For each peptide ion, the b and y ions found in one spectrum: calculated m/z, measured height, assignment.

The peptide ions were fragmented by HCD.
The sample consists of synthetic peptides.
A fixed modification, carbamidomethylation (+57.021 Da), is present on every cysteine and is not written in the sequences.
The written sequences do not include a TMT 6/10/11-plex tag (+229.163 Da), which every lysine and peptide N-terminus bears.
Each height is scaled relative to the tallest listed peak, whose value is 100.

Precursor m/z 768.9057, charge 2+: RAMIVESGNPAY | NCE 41
182.081(23) (y1),253.118(32) (y2),350.171(47) (y3),
386.271(26) (b1),457.308(9) (b2),465.276(68) (b6 2+),
508.792(38) (b7 2+),537.302(68) (b8 2+),588.349(20) (b3),
594.324(100) (b9 2+),642.850(7) (b10 2+),701.433(28) (b4),
800.501(16) (b5),929.544(27) (b6),1016.576(6) (b7),
1073.598(32) (b8),1187.640(63) (b9)

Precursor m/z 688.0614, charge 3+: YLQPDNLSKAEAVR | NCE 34
175.119(50) (y1),345.224(20) (y3),393.234(40) (b1),
506.318(30) (b2),608.864(100) (y9 2+),634.376(70) (b3),
666.378(20) (y10 2+),714.904(60) (y11 2+),778.933(10) (y12 2+),
835.475(20) (y13 2+),846.456(30) (b5),859.480(20) (b11 2+),
894.998(10) (b12 2+),944.533(20) (b13 2+)

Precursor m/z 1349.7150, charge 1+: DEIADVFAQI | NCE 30
260.160(1) (y2),345.197(9) (b1),474.240(15) (b2),
478.266(1) (y4),587.324(23) (b3),658.361(23) (b4),
773.388(100) (b5),872.456(77) (b6),1019.525(60) (b7),
1090.562(51) (b8),1218.620(39) (b9)

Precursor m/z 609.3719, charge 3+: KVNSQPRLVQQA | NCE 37
218.114(14) (y2),294.218(36) (b1 2+),343.752(20) (b2 2+),
346.172(4) (y3),400.773(35) (b3 2+),444.289(20) (b4 2+),
508.319(100) (b5 2+),556.845(5) (b6 2+),558.325(2) (y5),
587.428(8) (b1),634.896(14) (b7 2+),691.438(11) (b8 2+),
740.972(26) (b9 2+),805.001(37) (b10 2+),811.478(32) (y7),
869.030(2) (b11 2+),887.571(2) (b4),939.537(4) (y8),
1015.630(7) (b5),1026.569(11) (y9),1140.612(12) (y10),
1239.680(10) (y11)

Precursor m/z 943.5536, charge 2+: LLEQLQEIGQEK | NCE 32
343.254(79) (b1),376.276(59) (y1),456.338(57) (b2),
505.318(25) (y2),585.381(65) (b3),633.377(16) (y3),
690.398(100) (y4),713.440(67) (b4),803.482(51) (y5),
826.524(50) (b5),932.525(39) (y6),954.582(39) (b6),
1060.584(48) (y7),1083.625(61) (b7),1173.668(37) (y8),
1196.709(46) (b8),1253.730(12) (b9),1301.726(32) (y9),
1381.789(12) (b10),1430.769(38) (y10),1510.831(21) (b11),
1543.853(33) (y11)

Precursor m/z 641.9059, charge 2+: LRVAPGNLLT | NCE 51
120.066(24) (y1),233.150(12) (y2),343.254(70) (b1),
383.760(24) (b5 2+),412.271(66) (b6 2+),469.293(100) (b7 2+),
499.355(68) (b2),598.424(16) (b3),669.461(22) (b4),
823.535(34) (b6),937.578(74) (b7)

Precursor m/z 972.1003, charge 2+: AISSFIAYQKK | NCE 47
301.207(100) (b1),376.276(20) (y1),414.291(33) (b2),
501.323(30) (b3),588.355(40) (b4),733.534(7) (y2),
735.424(25) (b5),848.508(13) (b6),861.592(3) (y3),
919.545(8) (b7),1024.656(3) (y4),1095.693(2) (y5)

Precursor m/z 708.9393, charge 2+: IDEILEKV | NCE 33
343.254(53) (b1),458.281(100) (b2),475.344(55) (y2),
587.324(52) (b3),604.387(31) (y3),650.400(94) (b7 2+),
700.408(63) (b4),717.471(54) (y4),813.492(26) (b5),
830.555(30) (y5),942.535(35) (b6),959.597(53) (y6),
1074.624(43) (y7)

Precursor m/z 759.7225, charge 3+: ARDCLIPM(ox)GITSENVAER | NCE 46
175.119(82) (y1),229.158(12) (b2 2+),286.671(100) (b3 2+),
301.207(12) (b1),304.162(10) (y2),359.180(4) (y6 2+),
366.687(92) (b4 2+),375.199(19) (y3),423.229(36) (b5 2+),
457.308(11) (b2),474.267(13) (y4),479.771(33) (b6 2+),
528.297(10) (b7 2+),572.335(30) (b3),588.310(33) (y5),
601.815(5) (b8 2+),630.326(6) (b9 2+),717.353(21) (y6),
732.366(20) (b4),804.385(32) (y7),845.450(27) (b5),
905.432(32) (y8),958.534(16) (b6),1018.516(3) (y9),
1075.538(20) (y10)

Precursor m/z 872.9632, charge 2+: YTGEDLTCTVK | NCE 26
376.276(76) (y1),393.234(52) (b1),475.344(18) (y2),
494.281(25) (b2),551.303(7) (b3),576.392(18) (y3),
676.850(4) (y10 2+),680.345(24) (b4),736.422(24) (y4),
795.372(100) (b5),837.470(28) (y5),908.456(24) (b6),
950.554(74) (y6),1009.504(18) (b7),1065.581(23) (y7),
1169.535(10) (b8),1194.624(7) (y8),1251.645(26) (y9),
1270.582(16) (b9),1352.693(45) (y10),1369.651(24) (b10)

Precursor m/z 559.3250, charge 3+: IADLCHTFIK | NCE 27
343.254(3) (b1),369.242(2) (y4 2+),376.276(39) (y1),
414.291(1) (b2),437.771(31) (y5 2+),470.250(63) (b6 2+),
489.360(59) (y2),517.786(6) (y6 2+),520.773(100) (b7 2+),
529.318(49) (b3),574.328(32) (y7 2+),594.308(29) (b8 2+),
631.842(1) (y8 2+),636.428(92) (y3),642.402(18) (b4),
650.850(18) (b9 2+),667.360(3) (y9 2+),737.476(72) (y4),
802.433(63) (b5),874.535(8) (y5),939.492(4) (b6)

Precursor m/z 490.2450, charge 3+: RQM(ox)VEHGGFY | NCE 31
182.081(31) (y1),329.150(12) (y2),331.186(2) (b3 2+),
380.720(1) (b4 2+),445.242(30) (b5 2+),513.771(22) (b6 2+),
542.282(24) (b7 2+),570.793(100) (b8 2+),644.327(14) (b9 2+),
889.476(4) (b5)

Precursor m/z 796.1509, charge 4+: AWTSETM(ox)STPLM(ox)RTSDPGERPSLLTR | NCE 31
175.119(1) (y1),563.322(100) (y10 2+),686.420(1) (y6),
1028.979(23) (b16 2+)